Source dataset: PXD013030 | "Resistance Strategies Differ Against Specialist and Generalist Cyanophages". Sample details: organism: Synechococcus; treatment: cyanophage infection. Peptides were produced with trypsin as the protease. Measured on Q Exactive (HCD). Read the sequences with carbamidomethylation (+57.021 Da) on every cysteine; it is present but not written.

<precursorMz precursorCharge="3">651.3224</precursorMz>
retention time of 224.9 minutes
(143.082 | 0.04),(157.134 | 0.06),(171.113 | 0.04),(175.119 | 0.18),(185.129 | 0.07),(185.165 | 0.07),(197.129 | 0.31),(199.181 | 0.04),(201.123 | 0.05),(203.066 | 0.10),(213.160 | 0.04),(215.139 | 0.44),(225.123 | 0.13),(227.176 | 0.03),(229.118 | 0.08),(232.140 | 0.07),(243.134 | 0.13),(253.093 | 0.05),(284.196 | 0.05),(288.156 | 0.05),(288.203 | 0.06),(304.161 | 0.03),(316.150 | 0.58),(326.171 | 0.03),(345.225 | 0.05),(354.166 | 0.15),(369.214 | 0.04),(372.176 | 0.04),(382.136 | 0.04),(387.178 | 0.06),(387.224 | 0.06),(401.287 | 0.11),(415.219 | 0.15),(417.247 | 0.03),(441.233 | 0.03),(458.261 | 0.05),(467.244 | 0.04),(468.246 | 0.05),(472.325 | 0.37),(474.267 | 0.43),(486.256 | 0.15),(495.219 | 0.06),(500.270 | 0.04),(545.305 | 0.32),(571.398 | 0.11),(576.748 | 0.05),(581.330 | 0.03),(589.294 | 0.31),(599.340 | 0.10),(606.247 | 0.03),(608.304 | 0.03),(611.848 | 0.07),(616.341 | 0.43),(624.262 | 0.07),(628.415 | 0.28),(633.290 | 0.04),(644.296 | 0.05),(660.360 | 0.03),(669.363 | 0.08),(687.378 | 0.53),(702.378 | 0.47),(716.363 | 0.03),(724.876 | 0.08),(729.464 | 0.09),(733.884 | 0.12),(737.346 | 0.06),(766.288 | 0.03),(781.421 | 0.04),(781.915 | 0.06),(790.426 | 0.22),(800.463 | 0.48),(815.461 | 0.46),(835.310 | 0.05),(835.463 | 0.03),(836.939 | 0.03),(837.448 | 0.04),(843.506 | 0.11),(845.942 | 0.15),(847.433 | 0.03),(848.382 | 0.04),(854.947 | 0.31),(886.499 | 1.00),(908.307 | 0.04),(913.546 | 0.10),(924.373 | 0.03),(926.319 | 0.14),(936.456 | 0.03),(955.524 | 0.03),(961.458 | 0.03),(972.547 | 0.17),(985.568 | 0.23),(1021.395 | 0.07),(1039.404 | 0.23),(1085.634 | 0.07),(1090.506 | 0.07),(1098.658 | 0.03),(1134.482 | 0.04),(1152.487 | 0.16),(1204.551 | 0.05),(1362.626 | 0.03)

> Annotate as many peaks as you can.
ion	m/z
y1	175.119
y2	304.161
y3	417.247
y4	474.267
y5	545.305
y6	616.341
y7	687.378
y8	800.463
y9	913.546
b2	229.118
b3	316.150
b7	766.288
b8	926.319
b9	1039.404
b10	1152.487
y7-H2O	669.363
b8-H2O	908.307
b9-H2O	1021.395
b10-H2O	1134.482
a2	201.123
a3	288.156

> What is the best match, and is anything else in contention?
{"LDSGDYDCLILAAAGLER": 0.99}
Likely also present: EIELEDHIENTGVALIR [z=3] - b2 243.134, y2 288.203, b3 372.176, y3 401.287, y4 472.325, y6 628.415, y7 729.464, y8 843.506, y9 972.547, y10 1085.634